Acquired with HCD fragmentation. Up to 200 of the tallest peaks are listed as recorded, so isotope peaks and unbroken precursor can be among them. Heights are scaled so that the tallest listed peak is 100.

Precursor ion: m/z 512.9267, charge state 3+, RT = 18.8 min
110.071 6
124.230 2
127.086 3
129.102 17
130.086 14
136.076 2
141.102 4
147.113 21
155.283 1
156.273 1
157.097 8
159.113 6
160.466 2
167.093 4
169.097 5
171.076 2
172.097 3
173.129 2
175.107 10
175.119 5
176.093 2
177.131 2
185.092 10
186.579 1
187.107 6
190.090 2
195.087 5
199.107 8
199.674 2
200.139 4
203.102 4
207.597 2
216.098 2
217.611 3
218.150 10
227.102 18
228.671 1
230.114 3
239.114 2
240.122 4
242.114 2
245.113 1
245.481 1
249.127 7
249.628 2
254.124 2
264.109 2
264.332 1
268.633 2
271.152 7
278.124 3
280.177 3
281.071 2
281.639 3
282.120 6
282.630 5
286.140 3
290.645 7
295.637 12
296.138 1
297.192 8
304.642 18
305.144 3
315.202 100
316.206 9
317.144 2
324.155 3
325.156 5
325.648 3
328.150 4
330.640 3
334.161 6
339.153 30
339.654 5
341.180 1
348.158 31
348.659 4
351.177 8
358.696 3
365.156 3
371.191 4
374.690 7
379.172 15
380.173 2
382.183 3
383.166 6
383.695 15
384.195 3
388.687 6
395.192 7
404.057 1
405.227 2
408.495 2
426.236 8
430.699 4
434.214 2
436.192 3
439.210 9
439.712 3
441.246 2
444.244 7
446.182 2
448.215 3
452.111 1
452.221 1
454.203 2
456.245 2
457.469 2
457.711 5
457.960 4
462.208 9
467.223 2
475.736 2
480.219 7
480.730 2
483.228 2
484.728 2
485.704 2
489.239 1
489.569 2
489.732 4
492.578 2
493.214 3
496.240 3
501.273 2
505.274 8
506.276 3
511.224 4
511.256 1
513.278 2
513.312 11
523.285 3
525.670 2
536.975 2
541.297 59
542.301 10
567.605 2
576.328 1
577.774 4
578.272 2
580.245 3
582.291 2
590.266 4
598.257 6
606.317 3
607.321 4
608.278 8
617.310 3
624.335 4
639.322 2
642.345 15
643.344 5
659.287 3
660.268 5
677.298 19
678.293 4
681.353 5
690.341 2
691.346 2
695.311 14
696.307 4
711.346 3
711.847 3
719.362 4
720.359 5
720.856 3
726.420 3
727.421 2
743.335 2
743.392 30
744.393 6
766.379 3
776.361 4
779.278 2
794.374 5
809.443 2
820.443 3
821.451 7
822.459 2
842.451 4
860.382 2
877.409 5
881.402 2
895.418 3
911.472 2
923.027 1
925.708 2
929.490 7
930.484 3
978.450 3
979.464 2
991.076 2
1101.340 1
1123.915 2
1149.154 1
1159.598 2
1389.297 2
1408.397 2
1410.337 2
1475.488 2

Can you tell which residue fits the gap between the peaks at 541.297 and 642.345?
The step is 101.048; threonine (T) has residue mass 101.048 and matches it.

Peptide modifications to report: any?
Negative.

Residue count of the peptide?
Length: 15 residues.

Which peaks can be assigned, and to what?
147.11 (y1), 218.15 (y2), 315.20 (y3), 444.24 (y4), 541.30 (y5), 271.15 (y5(2+)), 642.35 (y6), 743.39 (y7), 929.49 (y9), 720.36 (y14(2+)), 185.09 (b2), 242.11 (b3), 379.17 (b4), 190.09 (b4(2+)), 480.22 (b5), 608.28 (b6), 304.64 (b6(2+)), 695.31 (b7), 348.16 (b7(2+)), 794.37 (b8), 895.42 (b9), 448.22 (b9(2+)), 129.10 (y1-18), 130.09 (y1-17), 200.14 (y2-18), 297.19 (y3-18), 426.24 (y4-18), 523.29 (y5-18), 624.34 (y6-18), 456.25 (y9-18(2+)), 639.32 (y12-18(2+)), 462.21 (b5-18), 590.27 (b6-18), 295.64 (b6-18(2+)), 677.30 (b7-18), 339.15 (b7-18(2+)), 776.36 (b8-18), 388.69 (b8-18(2+)), 877.41 (b9-18), 439.21 (b9-18(2+)), 489.73 (b10-18(2+)), 157.10 (a2), 351.18 (a4), 452.22 (a5), 766.38 (a8), 141.10 (internal PA-28), 159.11 (internal SV-28), 167.09 (internal GH-28), 169.10 (internal PA), 175.11 (internal TT-28), 187.11 (internal SV), 195.09 (internal GH), 199.11 (internal TP), 203.10 (internal TT), 216.10 (internal QS), 227.10 (internal PE), 230.11 (internal TQ), 239.11 (internal HT), 264.11 (internal SGH-18), 282.12 (internal SGH), 317.14 (internal TQS), 324.16 (internal PEP), 328.15 (internal TPE), 383.17 (internal SGHT), 395.19 (internal PEPA), 454.20 (internal HTQS), 110.07 (H immonium), 296.14 (b6-18(2+)+i), 305.14 (b6(2+)+i), 316.21 (y3+i), 339.65 (b7-18(2+)+i), 348.66 (b7(2+)+i), 380.17 (b4+i), 439.71 (b9-18(2+)+i), 542.30 (y5+i), 643.34 (y6+i), 720.86 (y14(2+)+i), 744.39 (y7+i), 930.48 (y9+i)

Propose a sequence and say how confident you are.
PSGHTQSVTTPEPAK
Match confidence: secure, 99%
Competing matches: nothing close